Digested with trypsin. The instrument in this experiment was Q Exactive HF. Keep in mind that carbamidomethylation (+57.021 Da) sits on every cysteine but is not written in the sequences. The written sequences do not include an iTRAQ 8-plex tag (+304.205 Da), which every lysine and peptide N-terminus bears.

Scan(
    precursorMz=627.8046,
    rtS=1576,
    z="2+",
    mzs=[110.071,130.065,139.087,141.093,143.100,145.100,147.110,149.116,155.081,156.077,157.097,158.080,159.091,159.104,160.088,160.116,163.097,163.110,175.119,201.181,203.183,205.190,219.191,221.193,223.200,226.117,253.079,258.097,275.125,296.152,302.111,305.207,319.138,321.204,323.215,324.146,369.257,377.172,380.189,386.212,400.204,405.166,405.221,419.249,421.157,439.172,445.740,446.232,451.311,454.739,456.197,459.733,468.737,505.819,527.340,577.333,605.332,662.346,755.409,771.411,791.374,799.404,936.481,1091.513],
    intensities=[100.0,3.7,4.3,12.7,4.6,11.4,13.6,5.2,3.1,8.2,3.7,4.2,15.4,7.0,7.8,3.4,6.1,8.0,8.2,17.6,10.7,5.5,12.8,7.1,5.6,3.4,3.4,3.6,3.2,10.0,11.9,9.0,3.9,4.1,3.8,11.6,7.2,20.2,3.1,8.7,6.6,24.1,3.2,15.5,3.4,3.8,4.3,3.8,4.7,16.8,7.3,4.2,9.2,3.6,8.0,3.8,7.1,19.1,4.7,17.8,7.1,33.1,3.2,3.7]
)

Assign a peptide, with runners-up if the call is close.
NWGHHWN
Conf.: highly likely

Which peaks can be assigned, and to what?
* 110.07 = imm H
* 159.09 = imm W
* 302.11 = y2-NH3
* 319.14 = y2
* 400.20 = b4^2+
* 419.25 = b1
* 439.17 = y3-NH3
* 456.20 = y3
* 459.73 = b5-H2O^2+
* 468.74 = b5^2+
* 577.33 = a2
* 605.33 = b2
* 662.35 = b3
* 771.41 = a4
* 799.40 = b4
* 936.48 = b5

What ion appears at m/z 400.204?
At m/z 400.204: b4^2+, corresponding to the first 4 residues (NWGH), charge 2+.

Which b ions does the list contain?
b1, b2, b3, b4 and b5.

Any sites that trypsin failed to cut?
No, none.